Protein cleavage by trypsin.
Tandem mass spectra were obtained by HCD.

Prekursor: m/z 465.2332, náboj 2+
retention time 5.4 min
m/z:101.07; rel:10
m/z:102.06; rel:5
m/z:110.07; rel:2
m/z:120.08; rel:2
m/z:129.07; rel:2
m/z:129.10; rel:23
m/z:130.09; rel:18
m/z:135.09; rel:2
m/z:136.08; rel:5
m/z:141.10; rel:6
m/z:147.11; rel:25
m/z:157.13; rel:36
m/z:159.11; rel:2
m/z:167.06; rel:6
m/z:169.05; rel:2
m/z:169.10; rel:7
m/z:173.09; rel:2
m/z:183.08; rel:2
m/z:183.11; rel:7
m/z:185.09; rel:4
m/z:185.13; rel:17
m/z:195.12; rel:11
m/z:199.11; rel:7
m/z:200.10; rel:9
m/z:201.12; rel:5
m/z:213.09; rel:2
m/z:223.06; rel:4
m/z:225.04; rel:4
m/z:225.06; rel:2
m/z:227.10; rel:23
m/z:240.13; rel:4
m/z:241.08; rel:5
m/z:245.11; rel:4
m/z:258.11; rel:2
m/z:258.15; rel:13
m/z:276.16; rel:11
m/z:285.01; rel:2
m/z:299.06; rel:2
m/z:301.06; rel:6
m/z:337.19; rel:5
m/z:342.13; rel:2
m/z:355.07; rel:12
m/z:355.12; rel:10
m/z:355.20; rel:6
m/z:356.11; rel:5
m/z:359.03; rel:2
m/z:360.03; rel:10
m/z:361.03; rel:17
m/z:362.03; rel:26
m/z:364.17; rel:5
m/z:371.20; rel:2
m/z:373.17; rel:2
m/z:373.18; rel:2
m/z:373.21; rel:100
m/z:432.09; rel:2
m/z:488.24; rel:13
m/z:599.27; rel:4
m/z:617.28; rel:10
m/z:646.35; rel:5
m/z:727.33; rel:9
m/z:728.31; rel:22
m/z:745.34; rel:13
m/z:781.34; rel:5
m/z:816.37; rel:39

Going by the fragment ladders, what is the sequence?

The precursor m/z of 465.2332 at charge 2+ translates to a neutral mass of 928.452 Da.

y series read C-terminus first; origin at water plus a proton (19.018):
y1 147.11: +128.09 = K
y2 276.16: +129.05 = E
y3 373.21: +97.05 = P
y4 488.24: +115.03 = D
y5 617.28: +129.04 = E
y6 745.34: +128.06 = Q
y7 816.37: +71.03 = A
MH+ - last y ion: 113.09 = L/I

IAQEDPEK matches; calculated mass 928.450 Da. The mass differences alone cannot distinguish L from I.

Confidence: very strong
Peak annotations: [(147.11, "y1 +K"), (276.16, "y2 +E"), (373.21, "y3 +P"), (488.24, "y4 +D"), (617.28, "y5 +E"), (745.34, "y6 +Q"), (373.17, "y6++"), (816.37, "y7 +A"), (185.13, "b2 +IA"), (129.10, "y1-H2O"), (130.09, "y1-NH3"), (258.15, "y2-H2O"), (355.20, "y3-H2O"), (599.27, "y5-H2O"), (727.33, "y6-H2O"), (728.31, "y6-NH3"), (364.17, "y6-H2O++"), (157.13, "a2"), (185.09, "int. DP-CO"), (199.11, "int. PE-CO"), (200.10, "int. AQ"), (213.09, "int. DP"), (227.10, "int. PE"), (258.11, "int. QE"), (342.13, "int. EDP"), (101.07, "immonium Q"), (102.06, "immonium E")]